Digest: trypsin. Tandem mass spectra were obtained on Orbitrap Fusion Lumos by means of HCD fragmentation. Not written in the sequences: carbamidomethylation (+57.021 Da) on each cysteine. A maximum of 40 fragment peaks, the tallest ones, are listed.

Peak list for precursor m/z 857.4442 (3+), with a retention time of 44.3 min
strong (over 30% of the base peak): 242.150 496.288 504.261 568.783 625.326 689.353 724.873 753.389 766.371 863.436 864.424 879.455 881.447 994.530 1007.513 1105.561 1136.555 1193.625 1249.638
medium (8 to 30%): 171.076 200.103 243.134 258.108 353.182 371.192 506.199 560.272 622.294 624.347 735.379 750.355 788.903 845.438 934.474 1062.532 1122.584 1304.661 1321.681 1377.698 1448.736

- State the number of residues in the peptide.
  21 residues in total.

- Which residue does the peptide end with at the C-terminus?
  Leucine or isoleucine (L/I)

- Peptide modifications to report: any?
  Nope.

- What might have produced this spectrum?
  KLHEEEIQELQAQIQEQHVQI
Est. probability: 99%

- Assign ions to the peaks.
  y4 496.288, y5 624.347, y6 753.389, y7 881.447, y8 994.530, y9 1122.584, y10 1193.625, y11 1321.681, b6 766.371, b7 879.455, b8 1007.513, b8(2+) 504.261, b9 1136.555, b9(2+) 568.783, b10 1249.638, b10(2+) 625.326, b11 1377.698, b11(2+) 689.353, b12 1448.736, b12(2+) 724.873, b13(2+) 788.903, b14(2+) 845.438, y2-H2O 242.150, y2-NH3 243.134, y6-H2O 735.379, y7-H2O 863.436, y7-NH3 864.424, y9-NH3 1105.561, y11-NH3 1304.661, b9-NH3(2+) 560.272, int(QA) 200.103, int(QE) 258.108, int(EIQ-H2O) 353.182, int(EIQ) 371.192

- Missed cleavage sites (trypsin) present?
  The missed-cleavage count is 1, with no cut after K1.

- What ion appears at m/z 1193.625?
  m/z 1193.625 represents y10, namely the last 10 residues (AQIQEQHVQI), charge 1+.

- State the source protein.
  Vimentin (VIM, P08670), residues 236 to 256.